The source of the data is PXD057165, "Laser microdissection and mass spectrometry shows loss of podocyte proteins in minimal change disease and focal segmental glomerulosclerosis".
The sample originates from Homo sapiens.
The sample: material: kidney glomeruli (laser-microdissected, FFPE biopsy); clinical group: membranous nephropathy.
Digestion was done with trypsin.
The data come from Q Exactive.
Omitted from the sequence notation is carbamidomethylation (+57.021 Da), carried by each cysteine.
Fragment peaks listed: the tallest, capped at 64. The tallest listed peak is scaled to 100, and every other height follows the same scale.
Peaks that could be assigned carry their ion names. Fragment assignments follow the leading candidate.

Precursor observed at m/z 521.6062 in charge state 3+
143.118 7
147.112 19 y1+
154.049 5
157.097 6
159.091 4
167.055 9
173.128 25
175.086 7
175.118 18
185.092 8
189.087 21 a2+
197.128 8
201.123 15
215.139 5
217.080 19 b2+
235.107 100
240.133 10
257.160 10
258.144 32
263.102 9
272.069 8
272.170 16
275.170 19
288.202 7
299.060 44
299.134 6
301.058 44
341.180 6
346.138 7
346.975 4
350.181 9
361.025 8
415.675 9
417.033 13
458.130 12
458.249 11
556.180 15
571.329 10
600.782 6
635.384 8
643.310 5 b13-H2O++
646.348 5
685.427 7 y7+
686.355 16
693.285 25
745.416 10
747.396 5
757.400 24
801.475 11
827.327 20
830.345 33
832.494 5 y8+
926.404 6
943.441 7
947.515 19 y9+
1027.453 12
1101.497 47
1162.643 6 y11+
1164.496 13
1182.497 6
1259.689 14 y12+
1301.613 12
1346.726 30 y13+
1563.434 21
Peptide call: SESPSKDFGPTLGLK
Confidence in the match: almost certain, 99%
Mods: none; Precursor mass error: -1.3 ppm; Share of listed intensity explained: 15%; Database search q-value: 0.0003; Species: Homo sapiens; Order not shown by the fragments: S1-E2, S5-K6, G9-L14